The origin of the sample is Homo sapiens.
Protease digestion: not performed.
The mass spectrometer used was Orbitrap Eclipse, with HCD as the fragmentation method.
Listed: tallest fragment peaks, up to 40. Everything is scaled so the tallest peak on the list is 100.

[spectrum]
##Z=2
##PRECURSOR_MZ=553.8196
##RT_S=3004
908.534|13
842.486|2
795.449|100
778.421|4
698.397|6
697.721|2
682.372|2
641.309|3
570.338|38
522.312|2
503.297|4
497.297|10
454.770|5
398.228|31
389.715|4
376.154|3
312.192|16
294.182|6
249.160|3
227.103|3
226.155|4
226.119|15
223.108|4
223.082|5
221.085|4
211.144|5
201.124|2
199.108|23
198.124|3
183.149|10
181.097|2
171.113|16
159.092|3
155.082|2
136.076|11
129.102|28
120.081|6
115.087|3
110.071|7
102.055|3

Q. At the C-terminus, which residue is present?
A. Leucine or isoleucine (L/I).

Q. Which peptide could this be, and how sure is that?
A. TPLPQPNRAL [confident, 99%]

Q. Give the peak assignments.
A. 570.338 [y5]; 698.397 [y6 +Q]; 795.449 [y7 +P]; 398.228 [y7(2+)]; 908.534 [y8 +L]; 454.770 [y8(2+)]; 503.297 [y9(2+) +P]; 199.108 [b2 +TP]; 312.192 [b3 +L]; 778.421 [y7-NH3]; 389.715 [y7-NH3(2+)]; 181.097 [b2-H2O]; 294.182 [b3-H2O]; 171.113 [a2]; 183.149 [internal-PL-CO]; 198.124 [internal-PQ-CO]; 211.144 [internal-PL]; 226.119 [internal-PQ]

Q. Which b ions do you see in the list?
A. b2 and b3.